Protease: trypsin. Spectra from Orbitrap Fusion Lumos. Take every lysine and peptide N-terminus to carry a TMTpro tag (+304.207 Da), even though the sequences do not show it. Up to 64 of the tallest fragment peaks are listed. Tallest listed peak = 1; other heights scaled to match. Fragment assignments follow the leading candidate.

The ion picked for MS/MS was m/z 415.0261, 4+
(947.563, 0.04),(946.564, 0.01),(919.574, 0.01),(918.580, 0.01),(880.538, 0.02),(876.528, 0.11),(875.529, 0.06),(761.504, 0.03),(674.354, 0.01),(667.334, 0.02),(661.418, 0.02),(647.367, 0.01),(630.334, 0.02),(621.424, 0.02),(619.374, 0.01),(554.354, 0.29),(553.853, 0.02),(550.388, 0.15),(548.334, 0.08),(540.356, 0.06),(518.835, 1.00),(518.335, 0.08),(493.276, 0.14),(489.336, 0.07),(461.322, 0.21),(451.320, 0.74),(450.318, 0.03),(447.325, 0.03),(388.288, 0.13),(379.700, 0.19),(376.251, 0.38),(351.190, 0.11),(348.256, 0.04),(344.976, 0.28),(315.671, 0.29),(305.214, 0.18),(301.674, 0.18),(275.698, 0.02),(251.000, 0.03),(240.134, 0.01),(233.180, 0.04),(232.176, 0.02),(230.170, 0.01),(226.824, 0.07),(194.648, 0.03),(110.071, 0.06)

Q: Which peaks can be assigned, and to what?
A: 451.320 y1 +K, 550.388 y2 +V, 275.698 y2 2+, 621.424 y3 +A, 376.251 b1 +A, 489.336 b2 +L, 461.322 b3 2+ +K, 518.835 b4 2+ +D, 554.354 b5 2+ +A, 348.256 a1, 548.334 int(KD), 619.374 int(KDA), 661.418 int(LKD), 305.214 tag ion

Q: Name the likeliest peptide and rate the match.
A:
  ALKDAVK - fairly high, 95%
  ALKGEVK - very low, 5%
More than one peptide fits the precursor and some of the fragments.

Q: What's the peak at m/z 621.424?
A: m/z 621.424 is y3: the last 3 residues (AVK), charge 1+.

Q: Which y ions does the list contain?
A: y1, y2 and y3.

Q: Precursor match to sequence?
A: Computed m/z 415.0262, giving -0.2 ppm error.

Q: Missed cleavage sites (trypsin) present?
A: Number missed: 1, directly after K3.